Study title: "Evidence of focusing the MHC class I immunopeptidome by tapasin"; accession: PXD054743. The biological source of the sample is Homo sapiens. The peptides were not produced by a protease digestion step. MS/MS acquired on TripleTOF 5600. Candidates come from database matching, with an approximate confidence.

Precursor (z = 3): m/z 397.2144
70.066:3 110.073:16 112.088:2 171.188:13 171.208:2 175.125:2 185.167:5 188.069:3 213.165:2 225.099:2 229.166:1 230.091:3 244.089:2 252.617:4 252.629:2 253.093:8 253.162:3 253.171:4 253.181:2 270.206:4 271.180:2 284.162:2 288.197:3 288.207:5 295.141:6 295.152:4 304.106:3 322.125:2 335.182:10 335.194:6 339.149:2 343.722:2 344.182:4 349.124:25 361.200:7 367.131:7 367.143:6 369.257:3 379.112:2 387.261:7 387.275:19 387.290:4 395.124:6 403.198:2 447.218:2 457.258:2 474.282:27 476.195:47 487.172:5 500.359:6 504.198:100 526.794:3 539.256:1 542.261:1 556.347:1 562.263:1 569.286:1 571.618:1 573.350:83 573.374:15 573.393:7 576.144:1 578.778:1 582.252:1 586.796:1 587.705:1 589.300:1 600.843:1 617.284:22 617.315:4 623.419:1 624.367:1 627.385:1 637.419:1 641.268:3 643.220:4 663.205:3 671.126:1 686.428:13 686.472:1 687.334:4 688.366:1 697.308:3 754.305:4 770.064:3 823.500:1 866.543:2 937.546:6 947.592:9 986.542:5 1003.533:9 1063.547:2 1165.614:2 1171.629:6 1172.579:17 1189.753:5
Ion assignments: [(361.200, "y2"), (474.282, "y3"), (573.350, "y4"), (686.428, "y5"), (343.722, "y5++"), (823.500, "y6"), (937.546, "y7"), (526.794, "y8++"), (253.093, "b2"), (367.131, "b3"), (504.198, "b4"), (617.284, "b5"), (457.258, "y3-NH3"), (349.124, "b3-H2O"), (487.172, "b4-NH3"), (244.089, "b4-NH3++"), (225.099, "a2"), (110.073, "imm. H"), (112.088, "imm. R-NH3")]
Rank 1: HDNHIVIRW - firm, 99%
PTMs: none
Monoisotopic mass: 1188.6152 Da
Error: +5.2 ppm
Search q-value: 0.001
Order taken from the database: R8-W9